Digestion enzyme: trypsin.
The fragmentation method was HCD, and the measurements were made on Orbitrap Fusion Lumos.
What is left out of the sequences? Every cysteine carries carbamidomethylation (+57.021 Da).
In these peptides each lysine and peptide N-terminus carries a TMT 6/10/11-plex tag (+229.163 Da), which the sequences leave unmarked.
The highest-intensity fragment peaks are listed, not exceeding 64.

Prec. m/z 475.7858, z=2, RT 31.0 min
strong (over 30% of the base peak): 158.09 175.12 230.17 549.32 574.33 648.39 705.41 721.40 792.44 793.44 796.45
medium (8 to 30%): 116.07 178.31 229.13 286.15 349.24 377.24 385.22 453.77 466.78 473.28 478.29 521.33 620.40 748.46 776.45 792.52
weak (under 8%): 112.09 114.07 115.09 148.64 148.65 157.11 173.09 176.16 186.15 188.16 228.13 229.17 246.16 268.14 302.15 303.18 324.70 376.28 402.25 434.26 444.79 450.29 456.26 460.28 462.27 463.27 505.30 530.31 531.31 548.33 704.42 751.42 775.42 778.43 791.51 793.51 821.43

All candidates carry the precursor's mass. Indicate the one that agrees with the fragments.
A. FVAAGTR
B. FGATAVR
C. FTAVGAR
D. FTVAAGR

Candidate C.

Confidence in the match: 99%
Peak annotations: {"112.09": "R-NH3 immonium", "157.11": "y1-H2O", "158.09": "y1-NH3", "173.09": "int. TA", "175.12": "y1", "228.13": "int. AVG", "229.13": "y2-NH3", "230.17": "tag ion", "246.16": "y2", "286.15": "y3-NH3", "303.18": "y3", "349.24": "a1", "377.24": "b1", "385.22": "y4-NH3", "402.25": "y4", "450.29": "a2", "456.26": "y5-NH3", "460.28": "b2-H2O", "466.78": "parent-H2O++", "473.28": "y5", "478.29": "b2", "521.33": "a3", "531.31": "b3-H2O", "549.32": "b3", "574.33": "y6", "620.40": "a4", "648.39": "b4", "705.41": "b5", "748.46": "a6", "776.45": "b6"}